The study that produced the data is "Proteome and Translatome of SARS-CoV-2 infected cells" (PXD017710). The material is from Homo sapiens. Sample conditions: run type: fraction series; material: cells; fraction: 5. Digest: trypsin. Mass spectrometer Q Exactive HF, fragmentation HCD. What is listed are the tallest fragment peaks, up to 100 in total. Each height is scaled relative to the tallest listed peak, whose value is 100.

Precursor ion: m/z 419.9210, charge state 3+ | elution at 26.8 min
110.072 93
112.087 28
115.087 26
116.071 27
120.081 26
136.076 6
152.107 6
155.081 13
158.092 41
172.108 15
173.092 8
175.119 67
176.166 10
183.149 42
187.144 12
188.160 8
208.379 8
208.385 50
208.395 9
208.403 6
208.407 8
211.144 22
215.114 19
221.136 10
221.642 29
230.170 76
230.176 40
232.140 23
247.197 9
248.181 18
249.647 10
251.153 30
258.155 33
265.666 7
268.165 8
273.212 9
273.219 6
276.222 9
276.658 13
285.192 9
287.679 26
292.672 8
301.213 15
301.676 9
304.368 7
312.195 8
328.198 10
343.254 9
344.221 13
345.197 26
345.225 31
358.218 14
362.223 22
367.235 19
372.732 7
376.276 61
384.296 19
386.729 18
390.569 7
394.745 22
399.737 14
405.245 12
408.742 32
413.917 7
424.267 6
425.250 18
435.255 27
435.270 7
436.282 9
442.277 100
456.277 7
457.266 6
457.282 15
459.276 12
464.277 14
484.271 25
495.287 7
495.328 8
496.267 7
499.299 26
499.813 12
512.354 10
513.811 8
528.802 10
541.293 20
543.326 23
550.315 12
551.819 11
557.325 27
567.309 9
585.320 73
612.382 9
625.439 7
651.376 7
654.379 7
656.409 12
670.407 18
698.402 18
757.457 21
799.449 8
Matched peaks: [(442.277, "y4+"), (230.170, "intact tag"), (585.320, "b3-NH3+"), (175.119, "y1+"), (158.092, "y1-NH3+"), (408.742, "b5++"), (345.225, "y3+"), (251.153, "b2++"), (221.642, "y4++"), (112.087, "imm R-NH3"), (345.197, "b1+"), (484.271, "b2-NH3+"), (232.140, "y2+"), (543.326, "y5+"), (757.457, "y7+"), (215.114, "y2-NH3+"), (698.402, "b4-NH3+"), (425.250, "y4-NH3+"), (457.282, "y8++"), (399.737, "b5-H2O++"), (358.218, "b4++"), (656.409, "y6+"), (328.198, "y3-NH3+"), (301.676, "b3++"), (268.165, "internal-PLG"), (513.811, "b7++"), (799.449, "b5-NH3+"), (292.672, "b3-H2O++"), (413.917, "parent-H2O+++"), (457.266, "b6++"), (424.267, "y4-H2O+")]
Sequences that fit: {"(tmt)-DRTLTPLGR": "99%"}
PTMs: a TMT 6/10/11-plex tag on the N-terminus; Chemical formula: C51[13C]4H97N16[15N]O16; Calculated monoisotopic mass: 1256.7404 Da; Error: +0.6 ppm; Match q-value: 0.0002; Protein match: Serine/threonine-protein phosphatase PGAM5, mitochondrial (PGAM5, Q96HS1); Order taken from the database: none